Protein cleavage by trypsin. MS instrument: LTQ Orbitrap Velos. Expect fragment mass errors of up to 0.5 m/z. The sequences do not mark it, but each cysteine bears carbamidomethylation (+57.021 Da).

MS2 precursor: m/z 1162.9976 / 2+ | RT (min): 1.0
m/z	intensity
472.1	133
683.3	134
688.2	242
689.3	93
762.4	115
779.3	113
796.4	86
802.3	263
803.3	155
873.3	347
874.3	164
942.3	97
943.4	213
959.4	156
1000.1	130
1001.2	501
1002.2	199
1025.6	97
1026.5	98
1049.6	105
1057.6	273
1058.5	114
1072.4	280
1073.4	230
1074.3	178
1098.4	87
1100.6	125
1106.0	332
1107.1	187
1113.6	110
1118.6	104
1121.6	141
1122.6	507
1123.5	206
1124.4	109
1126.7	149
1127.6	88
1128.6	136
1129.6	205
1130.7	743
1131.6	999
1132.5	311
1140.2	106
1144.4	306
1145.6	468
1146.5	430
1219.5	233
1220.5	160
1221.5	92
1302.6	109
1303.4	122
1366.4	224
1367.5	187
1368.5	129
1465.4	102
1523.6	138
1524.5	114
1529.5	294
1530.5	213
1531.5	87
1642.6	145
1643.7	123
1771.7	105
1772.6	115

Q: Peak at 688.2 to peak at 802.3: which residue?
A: Gap of 114.1 observed, consistent with residue mass 114.0 for asparagine (N).

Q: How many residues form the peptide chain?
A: It contains 19 residues.

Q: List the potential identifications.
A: NPNDIELYM(ox)FAQANSEHCR
Reliability: 99%

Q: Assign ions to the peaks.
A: y3 (472.1); y5 (688.2); y6 (802.3); y7 (873.3); y8 (1001.2); y9 (1072.4); y10 (1219.5); y11 (1366.4); y12 (1529.5); y13 (1642.6); y14 (1771.7); y17(2+) (1057.6); y18(2+) (1106.0); b6 (683.3); b7 (796.4); b8 (959.4); b13 (1523.6); b7-NH3 (779.3); b8-NH3 (942.3); y5 isotope (689.3); y6 isotope (803.3); y7 isotope (874.3); y8 isotope (1002.2); y9 isotope (1073.4); y10 isotope (1220.5); y11 isotope (1367.5); b13 isotope (1524.5); y12 isotope (1530.5); y13 isotope (1643.7); y14 isotope (1772.6)

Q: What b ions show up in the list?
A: b6, b7, b8 and b13.

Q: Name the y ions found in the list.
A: y3, y5, y6, y7, y8, y9, y10, y11, y12, y13, y14, y17 and y18.

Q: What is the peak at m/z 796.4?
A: The peak at m/z 796.4 is b7: the first 7 residues (NPNDIEL), charge 1+.

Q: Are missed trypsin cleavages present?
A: It has none.